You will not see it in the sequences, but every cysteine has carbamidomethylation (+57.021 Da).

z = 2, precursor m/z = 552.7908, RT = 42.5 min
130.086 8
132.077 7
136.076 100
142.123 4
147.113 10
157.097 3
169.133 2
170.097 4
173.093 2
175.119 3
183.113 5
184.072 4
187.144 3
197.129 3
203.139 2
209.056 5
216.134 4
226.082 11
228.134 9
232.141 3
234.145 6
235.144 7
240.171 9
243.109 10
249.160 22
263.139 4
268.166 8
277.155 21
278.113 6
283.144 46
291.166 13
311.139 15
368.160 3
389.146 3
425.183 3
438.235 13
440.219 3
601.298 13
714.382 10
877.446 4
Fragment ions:
  130.086 y1-NH3
  136.076 immonium Y
  147.113 y1
  216.134 y2-H2O
  228.134 b3
  234.145 y2
  235.144 int. VY-CO
  249.160 int. YI-CO
  263.139 int. VY
  277.155 int. YI
  283.144 int. YF-CO
  291.166 y3
  311.139 int. YF
  368.160 int. YFG
  438.235 y4
  440.219 int. YIY
  601.298 y5
  714.382 y6
  877.446 y7
Rank 1: GAVYIYFGSK
Confidence: 99%
PTMs: none
Elemental formula: C54H77N11O14
Calculated mass: 1103.5651 Da
Explained intensity: 76%
Bond coverage: 7 of 9
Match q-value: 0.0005
Species: Equus caballus
Neutral mass: 1103.567 Da

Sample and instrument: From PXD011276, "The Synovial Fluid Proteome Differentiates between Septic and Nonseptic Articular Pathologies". Taxonomy: Equus caballus. Conditions of this sample: material: synovial fluid; health: osteochondrosis; extract: ProteoMiner low-abundance protein enrichment, on-bead tryptic digest. Cleaved with trypsin. The instrument used was Q Exactive.